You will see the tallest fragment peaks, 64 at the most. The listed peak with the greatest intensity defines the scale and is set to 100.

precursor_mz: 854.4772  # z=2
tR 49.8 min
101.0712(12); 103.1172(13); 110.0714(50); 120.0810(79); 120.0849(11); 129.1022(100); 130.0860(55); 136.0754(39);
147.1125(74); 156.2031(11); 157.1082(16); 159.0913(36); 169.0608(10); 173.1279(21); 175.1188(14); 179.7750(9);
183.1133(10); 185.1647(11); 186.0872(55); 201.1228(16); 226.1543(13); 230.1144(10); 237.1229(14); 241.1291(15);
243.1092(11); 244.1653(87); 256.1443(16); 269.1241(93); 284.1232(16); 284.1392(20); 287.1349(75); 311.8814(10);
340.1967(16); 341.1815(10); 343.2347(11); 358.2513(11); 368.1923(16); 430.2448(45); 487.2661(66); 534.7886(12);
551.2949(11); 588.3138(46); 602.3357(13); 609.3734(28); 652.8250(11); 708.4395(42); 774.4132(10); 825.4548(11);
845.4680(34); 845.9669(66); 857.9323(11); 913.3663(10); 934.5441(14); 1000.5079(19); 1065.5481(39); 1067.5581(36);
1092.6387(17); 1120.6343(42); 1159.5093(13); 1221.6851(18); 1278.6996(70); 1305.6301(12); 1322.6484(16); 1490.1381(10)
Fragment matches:
147.11: y1
430.24: y3
487.27: y4
588.31: y5
774.41: y7
1000.51: y9
609.37: b5
708.44: b6
1120.63: b10
1221.69: b11
1278.70: b12
129.10: y1-H2O
130.09: y1-NH3
602.34: b11-H2O 2+
1092.64: a10
845.47: prec-H2O 2+
845.97: prec-NH3 2+
159.09: immonium W
Putative peptide: RPILEVPESVTGPWK [99%]
Mods: none
Chemical formula: C79H126N20O22
Theoretical neutral mass: 1706.9356 Da
Precursor mass error: +2.5 ppm
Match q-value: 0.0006
From protein: V-set and immunoglobulin domain-containing protein 4 (VSIG4, Q9Y279)
Residues: 20-34
Neutral mass: 1706.940 Da

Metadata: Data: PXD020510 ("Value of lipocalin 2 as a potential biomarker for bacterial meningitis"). Sampled organism(s): Homo sapiens. The sample: material: cerebrospinal fluid. The proteins underwent trypsin digestion. The instrument in this experiment was Q Exactive HF.